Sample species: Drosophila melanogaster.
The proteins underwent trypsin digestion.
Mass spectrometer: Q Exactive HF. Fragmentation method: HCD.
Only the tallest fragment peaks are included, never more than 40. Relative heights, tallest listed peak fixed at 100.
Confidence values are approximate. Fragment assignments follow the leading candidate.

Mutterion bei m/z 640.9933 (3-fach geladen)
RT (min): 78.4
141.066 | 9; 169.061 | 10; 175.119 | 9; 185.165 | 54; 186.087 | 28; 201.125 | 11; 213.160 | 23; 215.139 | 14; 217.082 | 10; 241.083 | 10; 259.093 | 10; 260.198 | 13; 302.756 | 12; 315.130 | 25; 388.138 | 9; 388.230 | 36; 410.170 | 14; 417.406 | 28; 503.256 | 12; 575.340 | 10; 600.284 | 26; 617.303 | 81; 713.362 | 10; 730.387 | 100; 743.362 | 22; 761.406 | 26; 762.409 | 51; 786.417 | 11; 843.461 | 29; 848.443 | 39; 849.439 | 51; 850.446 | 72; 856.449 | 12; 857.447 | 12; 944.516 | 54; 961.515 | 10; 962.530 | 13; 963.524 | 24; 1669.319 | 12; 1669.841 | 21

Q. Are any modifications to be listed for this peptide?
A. No, nothing to report.

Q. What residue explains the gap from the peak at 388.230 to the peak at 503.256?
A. A residue mass of 115.027, that of aspartate (D), matches the observed gap of 115.026.

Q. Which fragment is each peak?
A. y6 = 730.387, y5 = 617.303, y8 = 944.516, y3 = 388.230, y7 = 843.461, b2 = 186.087, b3 = 315.130, internal LT = 215.139, y4 = 503.256, internal DT = 217.082, y6-NH3 = 713.362, b2-NH3 = 169.061, y1 = 175.119

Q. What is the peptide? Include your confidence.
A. ANEVYDTALTLLNDVNR
Conf.: 0.99

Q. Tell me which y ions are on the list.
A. y1, y3, y4, y5, y6, y7 and y8.

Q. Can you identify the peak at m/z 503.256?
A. Peak at m/z 503.256, assigned y4: the last 4 residues (DVNR), charge 1+.